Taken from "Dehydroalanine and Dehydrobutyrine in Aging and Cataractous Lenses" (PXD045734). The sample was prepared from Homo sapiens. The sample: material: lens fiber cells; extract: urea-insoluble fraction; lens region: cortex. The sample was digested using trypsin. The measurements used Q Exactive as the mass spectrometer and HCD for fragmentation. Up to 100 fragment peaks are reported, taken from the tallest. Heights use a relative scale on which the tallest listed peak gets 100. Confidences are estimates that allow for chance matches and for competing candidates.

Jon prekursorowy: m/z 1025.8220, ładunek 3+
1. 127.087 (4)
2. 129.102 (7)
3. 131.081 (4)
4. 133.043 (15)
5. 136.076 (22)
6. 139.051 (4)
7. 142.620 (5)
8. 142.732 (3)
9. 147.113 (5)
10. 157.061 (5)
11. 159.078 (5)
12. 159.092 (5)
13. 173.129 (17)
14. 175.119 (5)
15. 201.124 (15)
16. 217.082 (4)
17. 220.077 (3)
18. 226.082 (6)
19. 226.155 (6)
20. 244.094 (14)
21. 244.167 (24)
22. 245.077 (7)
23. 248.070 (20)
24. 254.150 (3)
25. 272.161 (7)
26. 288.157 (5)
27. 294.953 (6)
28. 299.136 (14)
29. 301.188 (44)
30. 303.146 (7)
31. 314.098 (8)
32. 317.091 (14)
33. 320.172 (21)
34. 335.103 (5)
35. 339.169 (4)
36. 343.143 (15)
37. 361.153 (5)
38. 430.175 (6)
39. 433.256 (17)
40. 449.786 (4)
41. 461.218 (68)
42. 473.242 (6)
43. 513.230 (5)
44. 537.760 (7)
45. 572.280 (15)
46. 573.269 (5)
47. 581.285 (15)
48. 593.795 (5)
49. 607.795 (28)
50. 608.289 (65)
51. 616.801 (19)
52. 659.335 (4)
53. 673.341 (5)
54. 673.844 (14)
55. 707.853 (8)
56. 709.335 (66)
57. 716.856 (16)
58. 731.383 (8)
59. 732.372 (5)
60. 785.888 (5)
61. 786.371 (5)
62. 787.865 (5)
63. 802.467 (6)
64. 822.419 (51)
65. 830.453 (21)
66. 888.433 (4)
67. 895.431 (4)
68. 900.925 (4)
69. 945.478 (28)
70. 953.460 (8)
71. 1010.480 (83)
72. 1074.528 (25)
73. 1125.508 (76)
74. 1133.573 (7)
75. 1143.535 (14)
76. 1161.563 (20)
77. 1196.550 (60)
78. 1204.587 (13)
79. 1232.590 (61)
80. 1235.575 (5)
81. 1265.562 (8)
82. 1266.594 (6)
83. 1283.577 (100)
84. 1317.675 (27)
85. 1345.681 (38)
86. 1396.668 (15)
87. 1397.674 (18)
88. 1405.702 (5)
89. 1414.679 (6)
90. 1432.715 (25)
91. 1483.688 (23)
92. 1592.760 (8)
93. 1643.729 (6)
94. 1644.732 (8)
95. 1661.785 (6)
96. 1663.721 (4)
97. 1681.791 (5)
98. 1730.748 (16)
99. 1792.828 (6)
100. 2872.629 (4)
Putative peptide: YRLPSNVDQ[+0.9840]SALSC[+57.0215]SLSADGMLTFC[+57.0215]GPK
Reliability: near certain, 99%
Modifications: deamidation on Q9, carbamidomethylation on C14 and carbamidomethylation on C25; Elemental formula: C130H207N35O45S3; Precursor error: +9.6 ppm; Share of listed intensity explained: 89%; Bond coverage: 24 of 27; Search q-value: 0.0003; Protein's organism: Homo sapiens; Residues whose order the peaks leave open: Y1-R2, P4-N6
Matched peaks: 129.102 -> y1-H2O, 131.081 -> SA-CO internal, 133.043 -> immonium C(cam), 136.076 -> immonium Y, 147.113 -> y1, 159.078 -> SA internal, 173.129 -> LS-CO internal, 201.124 -> LS internal, 217.082 -> Q[+0.9840]S internal, 220.077 -> SC[+57.0215]-CO internal, 226.155 -> y2-H2O, 244.094 -> ADG internal, 244.167 -> y2, 245.077 -> DQ[+0.9840] internal, 248.070 -> SC[+57.0215] internal, 254.150 -> SAL-H2O internal, 272.161 -> SAL internal, 288.157 -> SLS internal, 299.136 -> PSN internal, 301.188 -> y3, 303.146 -> b2-NH3, 317.091 -> SC[+57.0215]S-H2O internal, 320.172 -> b2, 335.103 -> SC[+57.0215]S internal, 343.143 -> LSC[+57.0215]-H2O internal, 361.153 -> LSC[+57.0215] internal, 433.256 -> b3, 461.218 -> y4, 473.242 -> b8++, 513.230 -> PSNVD internal, 537.760 -> b9++, 572.280 -> b10-H2O++, 581.285 -> b10++, 607.795 -> b11-H2O++, 608.289 -> y5, 616.801 -> b11++, 673.341 -> b12++, 707.853 -> b13-H2O++, 709.335 -> y6, 716.856 -> b13++, 731.383 -> b6, 787.865 -> b14-H2O++, 822.419 -> y7, 830.453 -> b7, 945.478 -> b8, 953.460 -> y8, 1010.480 -> y9, 1074.528 -> b9, 1125.508 -> y10, 1143.535 -> b10-H2O, 1161.563 -> b10, 1196.550 -> y11, 1232.590 -> b11, 1265.562 -> y12-H2O, 1283.577 -> y12, 1317.675 -> a12, 1345.681 -> b12, 1396.668 -> y13, 1397.674 -> y13 isotope, 1414.679 -> b13-H2O, 1432.715 -> b13, 1483.688 -> y14, 1592.760 -> b14, 1643.729 -> y15, 1644.732 -> y15 isotope, 1661.785 -> b15-H2O, 1730.748 -> y16